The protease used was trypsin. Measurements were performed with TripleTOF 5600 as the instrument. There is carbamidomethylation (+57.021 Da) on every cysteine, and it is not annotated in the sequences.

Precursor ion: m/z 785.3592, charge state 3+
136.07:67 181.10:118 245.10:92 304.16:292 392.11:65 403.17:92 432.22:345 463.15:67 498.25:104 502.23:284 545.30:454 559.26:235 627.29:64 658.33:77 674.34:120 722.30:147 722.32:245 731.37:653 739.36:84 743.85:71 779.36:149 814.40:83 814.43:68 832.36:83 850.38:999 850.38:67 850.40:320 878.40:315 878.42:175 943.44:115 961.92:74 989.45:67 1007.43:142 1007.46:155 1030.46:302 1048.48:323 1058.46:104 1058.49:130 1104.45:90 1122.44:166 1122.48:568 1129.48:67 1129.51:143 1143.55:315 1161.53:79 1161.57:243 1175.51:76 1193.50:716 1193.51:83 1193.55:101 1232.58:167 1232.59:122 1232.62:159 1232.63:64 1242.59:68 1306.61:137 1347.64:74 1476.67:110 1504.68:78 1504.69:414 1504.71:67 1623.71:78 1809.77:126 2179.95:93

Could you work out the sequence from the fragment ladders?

The precursor's neutral mass is 2353.056 Da, given m/z 785.3592 and charge 3+.

y-ion series, C-terminus onward, starting at 19.018 (water plus a proton):
y2 304.16: +285.14 = a gap, perhaps E + R, or V + W
y3 432.22: +128.06 = Q
y4 545.30: +113.08 = L/I
y5 674.34: +129.04 = E
y6 731.37: +57.03 = G
y7 878.40: +147.03 = M(+15.99)
y8 1007.43: +129.03 = E
y ion 1193.51: +186.08 = a gap, perhaps W, or A + D, or E + G
y ion 1306.61: +113.10 = L/I
y ion 1504.69: +198.08 = an open gap
From the final y ion to the full peptide (MH+): 849.37 = an open gap

b-ion series, N-terminus onward, starting at 1.007 (a proton):
b2 245.10: +244.09 = a gap, perhaps M(+15.99) + P
b4 403.17: +158.07 = a gap, perhaps A + S, or G + T
b5 502.23: +99.06 = V
b6 559.26: +57.03 = G
b7 722.32: +163.06 = Y
b8 850.38: +128.06 = Q
b10 1048.48: +198.10 = a gap, perhaps P + T
b11 1161.57: +113.09 = L/I
b12 1232.59: +71.02 = A
b14 1476.67: +244.08 = a gap, perhaps D + E, or M(+15.99) + P
b15 1623.71: +147.04 = M(+15.99)
b ion 1809.77: +186.06 = a gap, perhaps W, or A + D, or E + G
b ion 2179.95: +370.18 = an open gap
MH+ - H2O - last b ion: 156.10 = R

From b 1232.59, y 1007.43 and the neutral mass: 115.05 = D
From b 2179.95, y 304.16 and the neutral mass: 129.04 = E

From these steps alone: {244.09}{158.07}VGYQ{198.10}LADEM(ox)GELQER. Each L may be isoleucine.

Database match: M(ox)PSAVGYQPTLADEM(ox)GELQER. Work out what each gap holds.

- M(ox)P: calculated 244.088, observed 244.09
- SA: calculated 158.069, observed 158.07
- PT: calculated 198.100, observed 198.10
Peptide mass: 2353.057 Da (calculated).

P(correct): 98%
Explained peaks: {"immonium Y": 136.07, "b2-CH4SO": 181.10, "b2": 245.10, "y2": 304.16, "internal-DEM(ox)": 392.11, "b4": 403.17, "y3": 432.22, "internal-ADEM(ox)": 463.15, "b5": 502.23, "y4": 545.30, "b6": 559.26, "y5": 674.34, "b7": 722.32, "y6": 731.37, "y13-H2O++": 743.85, "prec-H2O+++": 779.36, "b8-H2O": 832.36, "b8": 850.38, "y7": 878.40, "y8-CH4SO": 943.44, "y8-H2O": 989.45, "y8": 1007.43, "b10-H2O": 1030.46, "b10": 1048.48, "y9-H2O": 1104.45, "y9": 1122.48, "y10-CH4SO": 1129.51, "b11-H2O": 1143.55, "b11": 1161.57, "y10-H2O": 1175.51, "y10": 1193.51, "b12": 1232.59, "y11-CH4SO": 1242.59, "y11": 1306.61, "b13": 1347.64, "b14": 1476.67, "y13": 1504.69, "b15": 1623.71, "b17": 1809.77, "b20": 2179.95}